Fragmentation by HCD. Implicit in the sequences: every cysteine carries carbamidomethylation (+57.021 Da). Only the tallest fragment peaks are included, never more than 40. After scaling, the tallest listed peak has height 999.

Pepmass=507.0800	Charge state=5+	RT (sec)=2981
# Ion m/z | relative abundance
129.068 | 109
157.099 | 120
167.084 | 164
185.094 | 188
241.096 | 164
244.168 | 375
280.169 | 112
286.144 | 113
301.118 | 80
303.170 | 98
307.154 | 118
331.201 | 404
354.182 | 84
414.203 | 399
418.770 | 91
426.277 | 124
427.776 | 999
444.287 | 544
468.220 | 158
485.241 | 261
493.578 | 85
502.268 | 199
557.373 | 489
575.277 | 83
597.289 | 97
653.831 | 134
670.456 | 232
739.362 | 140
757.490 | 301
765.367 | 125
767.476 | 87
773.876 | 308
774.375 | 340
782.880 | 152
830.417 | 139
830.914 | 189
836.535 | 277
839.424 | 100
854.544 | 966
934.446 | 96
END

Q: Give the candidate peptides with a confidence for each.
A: LGDQAQGSTHTPINGSLPSLLLSPK (confident, 99%)

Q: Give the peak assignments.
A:
m/z 157.099: y3-18(2+)
m/z 167.084: PS-18 internal
m/z 185.094: PS internal
m/z 244.168: y2
m/z 286.144: b3
m/z 301.118: GDQ internal
m/z 331.201: y3
m/z 414.203: b4
m/z 418.770: y8-18(2+)
m/z 426.277: y4-18
m/z 427.776: y8(2+)
m/z 444.287: y4
m/z 468.220: b5-17
m/z 485.241: b5
m/z 557.373: y5
m/z 597.289: b12(2+)
m/z 653.831: b13(2+)
m/z 670.456: y6
m/z 739.362: b15(2+)
m/z 757.490: y7
m/z 773.876: b16-18(2+)
m/z 774.375: b16-18(2+) 13C
m/z 782.880: b16(2+)
m/z 830.417: b17-18(2+)
m/z 830.914: b17-17(2+)
m/z 836.535: y8-18
m/z 839.424: b17(2+)
m/z 854.544: y8

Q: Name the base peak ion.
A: The ion y8(2+) gives the peak at m/z 427.776; it corresponds to the last 8 residues (PSLLLSPK), charge 2+.

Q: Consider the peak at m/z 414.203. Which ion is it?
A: m/z 414.203, ion b4, the first 4 residues (LGDQ), charge 1+.